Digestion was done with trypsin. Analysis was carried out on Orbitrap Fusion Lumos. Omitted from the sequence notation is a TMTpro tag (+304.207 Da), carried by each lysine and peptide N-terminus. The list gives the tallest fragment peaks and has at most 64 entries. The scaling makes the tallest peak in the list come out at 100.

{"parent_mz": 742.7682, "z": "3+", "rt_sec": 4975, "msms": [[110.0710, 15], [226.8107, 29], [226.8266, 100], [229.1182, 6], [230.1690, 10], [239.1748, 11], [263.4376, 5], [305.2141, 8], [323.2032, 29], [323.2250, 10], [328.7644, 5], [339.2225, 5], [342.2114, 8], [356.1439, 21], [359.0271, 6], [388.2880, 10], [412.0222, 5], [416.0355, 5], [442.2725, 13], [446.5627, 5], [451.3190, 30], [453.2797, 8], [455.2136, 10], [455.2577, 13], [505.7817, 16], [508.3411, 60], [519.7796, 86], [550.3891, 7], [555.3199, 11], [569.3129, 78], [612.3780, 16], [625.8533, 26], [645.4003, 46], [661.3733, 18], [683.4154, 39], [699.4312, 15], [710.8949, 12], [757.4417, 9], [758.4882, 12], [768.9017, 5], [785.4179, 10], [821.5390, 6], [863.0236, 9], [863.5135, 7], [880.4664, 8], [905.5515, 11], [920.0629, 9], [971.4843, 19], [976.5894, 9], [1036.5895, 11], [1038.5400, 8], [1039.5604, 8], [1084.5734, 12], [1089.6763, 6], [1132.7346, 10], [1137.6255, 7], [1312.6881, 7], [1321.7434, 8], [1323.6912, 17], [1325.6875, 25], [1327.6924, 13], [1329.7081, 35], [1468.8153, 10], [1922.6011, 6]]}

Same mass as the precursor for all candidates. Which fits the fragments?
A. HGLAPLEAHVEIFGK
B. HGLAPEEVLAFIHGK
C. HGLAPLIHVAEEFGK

B, which is HGLAPEEVLAFIHGK. In terms of matched b and y ions, the counts are 6 for A, 21 for B and 6 for C.

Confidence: almost certain, 99%
Fragment annotation: 519.7796 = b7++, 569.3129 = b8++, 508.3411 = y2, 645.4003 = y3, 683.4154 = b4, 451.3190 = y1, 323.2032 = y3++, 625.8533 = b9++, 356.1439 = internal PEE, 661.3733 = b10++, 612.3780 = b3, 110.0710 = immonium H, 442.2725 = b1, 455.2577 = b6++, 758.4882 = y4, 905.5515 = y5, 455.2136 = internal PEEV, 1468.8153 = b11, 976.5894 = y6, 1321.7434 = b10, 342.2114 = b4++, 453.2797 = y5++, 305.2141 = intact tag, 1137.6255 = b8, 229.1182 = internal EV, 1089.6763 = y7